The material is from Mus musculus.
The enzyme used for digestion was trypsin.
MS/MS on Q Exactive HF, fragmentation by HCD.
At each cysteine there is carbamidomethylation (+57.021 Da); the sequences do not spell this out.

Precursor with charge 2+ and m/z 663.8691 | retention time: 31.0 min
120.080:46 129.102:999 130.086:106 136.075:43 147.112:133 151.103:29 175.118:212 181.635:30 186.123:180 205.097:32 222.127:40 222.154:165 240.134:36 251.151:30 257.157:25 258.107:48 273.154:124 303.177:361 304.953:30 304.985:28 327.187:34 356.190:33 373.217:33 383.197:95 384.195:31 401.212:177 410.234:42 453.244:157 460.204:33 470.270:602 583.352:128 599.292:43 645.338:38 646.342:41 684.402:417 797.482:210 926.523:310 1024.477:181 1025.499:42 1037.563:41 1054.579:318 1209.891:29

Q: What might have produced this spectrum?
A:
- SGKQEITLPPTR, 0.99

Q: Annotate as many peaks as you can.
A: y1 175.12; y3 373.22; y4 470.27; y5 583.35; y6 684.40; y7 797.48; y8 926.52; y9 1054.58; b3 273.15; b4 401.21; y3-NH3 356.19; y4-NH3 453.24; y9-NH3 1037.56; b4-H2O 383.20; int(GK) 186.12; int(KQ) 257.16; int(QE) 258.11

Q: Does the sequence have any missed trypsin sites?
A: Count: 1. Location: after K3.

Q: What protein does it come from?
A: Cell surface glycoprotein MUC18 (Mcam, Q8R2Y2), residues 595 to 606.